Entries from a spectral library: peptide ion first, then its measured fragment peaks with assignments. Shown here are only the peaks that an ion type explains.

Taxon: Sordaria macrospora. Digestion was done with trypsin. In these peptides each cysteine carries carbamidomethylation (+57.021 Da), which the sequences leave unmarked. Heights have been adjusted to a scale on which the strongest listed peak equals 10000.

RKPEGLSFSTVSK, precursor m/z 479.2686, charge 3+
> (120.081, 2856) imm(F)
> (129.102, 4163) y1-H2O
> (130.086, 1553) y1-NH3
> (143.118, 1444) GL-CO internal
> (147.113, 2412) y1
> (171.112, 549) GL internal
> (199.108, 441) PE-CO internal
> (201.124, 562) LS internal
> (207.112, 2666) SF-CO internal
> (216.134, 1592) y2-H2O
> (227.102, 347) PE internal
> (234.145, 4814) y2
> (235.106, 1235) SF internal
> (247.147, 704) b4-H2O++
> (275.658, 427) b5-H2O++
> (284.663, 614) b5++
> (285.202, 939) b2
> (332.200, 1150) b6-H2O++
> (333.213, 1230) y3
> (341.206, 1207) b6++
> (375.716, 325) b7-H2O++
> (384.721, 1108) b7++
> (434.262, 1072) y4
> (458.253, 500) b8++
> (473.262, 1536) p-H2O+++
> (492.767, 503) b9-H2O++
> (503.280, 341) y5-H2O
> (511.301, 1660) b4
> (521.293, 6299) y5
> (543.288, 1074) b10-H2O++
> (550.307, 440) b5-H2O
> (552.293, 478) b10++
> (568.320, 2808) b5
> (601.832, 321) b11++
> (653.412, 2190) a6
> (668.359, 4563) y6
> (681.403, 2100) b6
> (737.384, 509) y7-H2O
> (750.421, 948) b7-H2O
> (755.392, 10000) y7
> (768.435, 813) b7
> (925.503, 587) y9
> (1085.561, 1454) b10-H2O
> (1103.585, 359) b10
Confidence: 99%

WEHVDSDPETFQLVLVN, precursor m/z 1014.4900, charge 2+
> (185.165, 4360) LV-CO internal
> (213.160, 7109) LV internal
> (221.129, 699) TF-CO internal
> (227.102, 2488) PE internal
> (232.129, 3264) y2
> (242.150, 849) QL internal
> (249.124, 864) TF internal
> (276.134, 3596) FQ internal
> (310.140, 1674) PET-H2O internal
> (326.245, 1064) LVL internal
> (328.150, 1857) PET internal
> (341.219, 906) QLV internal
> (345.213, 1219) y3
> (377.183, 1801) TFQ internal
> (389.217, 1036) FQL internal
> (453.188, 2289) b3
> (548.223, 586) b9++
> (552.257, 1637) b4
> (589.740, 1958) b10-H2O++
> (598.748, 2043) b10++
> (603.279, 1724) PETFQ internal
> (649.274, 641) b5-H2O
> (663.274, 3484) b11-H2O++
> (667.282, 1625) b5
> (672.279, 1749) b11++
> (716.363, 1422) PETFQL internal
> (736.310, 9326) b12++
> (754.315, 825) b6
> (792.852, 8296) b13++
> (842.384, 3079) b14++
> (851.326, 1000) b7-H2O
> (869.342, 10000) b7
> (898.927, 1195) b15++
> (1095.435, 4460) b9
> (1178.473, 3765) b10-H2O
> (1196.480, 5356) b10
> (1325.539, 1649) b11-H2O
> (1343.547, 4329) b11
> (1453.588, 4709) b12-H2O
> (1471.614, 5068) b12
> (1566.682, 4983) b13-H2O
> (1584.696, 3320) b13
> (1683.753, 5034) b14
Confidence: 95%
Alternative assignments: EWHVDSDPETFQLVLVN (confidence 5%)

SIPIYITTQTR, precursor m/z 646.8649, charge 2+
> (101.071, 249) imm(Q)
> (136.075, 404) imm(Y)
> (173.128, 2072) a2
> (175.119, 477) y1
> (183.149, 5796) IP-CO internal
> (201.122, 394) b2
> (211.144, 3047) IP internal
> (249.158, 357) IY-CO internal
> (258.159, 123) y2-H2O
> (276.166, 126) y2
> (277.156, 270) IY internal
> (298.175, 204) b3
> (374.207, 1732) PIY internal
> (404.224, 107) y3
> (487.291, 251) IPIY internal
> (505.275, 815) y4
> (546.806, 1398) y9++
> (556.309, 120) b5-H2O
> (589.300, 129) y5-NH3
> (606.321, 3108) y5
> (719.403, 2849) y6
> (864.455, 128) y7-H2O
> (865.442, 144) y7-NH3
> (882.468, 10000) y7
> (995.553, 1351) y8
> (1092.605, 2379) y9
Confidence: 99%